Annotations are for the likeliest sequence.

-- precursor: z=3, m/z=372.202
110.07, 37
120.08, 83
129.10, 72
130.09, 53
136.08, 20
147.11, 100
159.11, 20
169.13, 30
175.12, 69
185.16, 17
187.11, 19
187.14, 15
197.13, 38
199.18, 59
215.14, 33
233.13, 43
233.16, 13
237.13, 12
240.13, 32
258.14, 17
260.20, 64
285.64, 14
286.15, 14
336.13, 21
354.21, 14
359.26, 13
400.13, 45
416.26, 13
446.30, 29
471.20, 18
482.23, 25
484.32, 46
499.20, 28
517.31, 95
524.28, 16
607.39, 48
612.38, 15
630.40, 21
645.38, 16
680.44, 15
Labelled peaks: 147.11 [y1 +K], 260.20 [y2 +L], 359.26 [y3 +V], 446.30 [y4 +S], 400.13 [b3 +DM(+15.99)H], 499.20 [b4 +V], 129.10 [y1-H2O], 130.09 [y1-NH3], 215.14 [y4-NH3++], 336.13 [b3-CH4SO], 471.20 [a4], 240.13 [VAS-H2O internal], 258.14 [VAS internal], 110.07 [imm. H]
Candidate: DM(+15.99)HVVASVLK [99%]
Modified residues: oxidation on M2 | Chemical formula: C48H83N13O15S | Calculated mass: 1113.5852 Da | Explained intensity: 42% | Stretches of unproven order: D1-H3, V5-A6

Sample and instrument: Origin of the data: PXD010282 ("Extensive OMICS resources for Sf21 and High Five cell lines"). Organisms in this study: Spodoptera frugiperda and Trichoplusia ni. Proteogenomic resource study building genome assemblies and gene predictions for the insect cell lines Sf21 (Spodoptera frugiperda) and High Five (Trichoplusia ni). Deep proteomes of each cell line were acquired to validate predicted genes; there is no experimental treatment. Recorded for this sample: strain: Sf21; material: cells; extract: tryptic peptides, high pH reversed-phase prefractionated; method: MaxQuant Andromeda peak list, HCD FTMS. Cleavage enzyme: trypsin. Note that fragments of known charge are reported as if singly charged.